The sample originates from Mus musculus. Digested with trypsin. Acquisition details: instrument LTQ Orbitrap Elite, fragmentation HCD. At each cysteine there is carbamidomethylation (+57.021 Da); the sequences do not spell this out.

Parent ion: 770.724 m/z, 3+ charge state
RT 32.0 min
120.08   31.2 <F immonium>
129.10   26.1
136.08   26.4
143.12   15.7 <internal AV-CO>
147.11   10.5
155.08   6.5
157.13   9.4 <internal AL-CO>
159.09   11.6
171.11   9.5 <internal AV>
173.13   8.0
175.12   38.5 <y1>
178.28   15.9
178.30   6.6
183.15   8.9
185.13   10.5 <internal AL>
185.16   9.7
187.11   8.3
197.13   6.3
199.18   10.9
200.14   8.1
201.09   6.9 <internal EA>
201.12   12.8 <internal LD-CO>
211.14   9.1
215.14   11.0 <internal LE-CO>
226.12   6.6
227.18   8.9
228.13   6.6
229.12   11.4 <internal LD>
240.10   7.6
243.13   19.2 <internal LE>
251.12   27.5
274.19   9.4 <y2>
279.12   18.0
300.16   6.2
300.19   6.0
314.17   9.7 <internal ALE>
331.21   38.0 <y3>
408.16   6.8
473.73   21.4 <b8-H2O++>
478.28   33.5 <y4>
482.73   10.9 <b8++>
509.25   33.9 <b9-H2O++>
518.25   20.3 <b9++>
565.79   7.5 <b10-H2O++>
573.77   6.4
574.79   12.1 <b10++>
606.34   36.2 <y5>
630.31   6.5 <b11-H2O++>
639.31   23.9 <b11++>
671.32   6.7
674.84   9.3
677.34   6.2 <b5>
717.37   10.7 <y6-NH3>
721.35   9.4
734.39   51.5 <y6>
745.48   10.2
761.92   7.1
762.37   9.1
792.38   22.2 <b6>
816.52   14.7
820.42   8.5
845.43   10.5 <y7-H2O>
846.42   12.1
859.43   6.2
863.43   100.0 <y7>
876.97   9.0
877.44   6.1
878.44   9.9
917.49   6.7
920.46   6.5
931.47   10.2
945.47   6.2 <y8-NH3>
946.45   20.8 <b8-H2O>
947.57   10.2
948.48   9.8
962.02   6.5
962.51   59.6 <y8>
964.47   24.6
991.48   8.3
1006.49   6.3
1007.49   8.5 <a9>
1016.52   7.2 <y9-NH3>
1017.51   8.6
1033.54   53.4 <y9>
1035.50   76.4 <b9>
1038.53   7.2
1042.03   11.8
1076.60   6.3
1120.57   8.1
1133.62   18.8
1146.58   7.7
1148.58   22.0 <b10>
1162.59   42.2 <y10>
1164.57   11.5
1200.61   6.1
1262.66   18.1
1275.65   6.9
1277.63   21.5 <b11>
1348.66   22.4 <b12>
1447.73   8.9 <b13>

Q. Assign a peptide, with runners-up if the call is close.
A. FREMLDATALEAVEQQFGVR, probability 99%

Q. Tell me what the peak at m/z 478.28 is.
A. You are looking at y4 at m/z 478.28, which corresponds to the last 4 residues (FGVR), charge 1+.

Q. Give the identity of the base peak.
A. The identity of the m/z 863.43 peak is y7: the last 7 residues (EQQFGVR), charge 1+.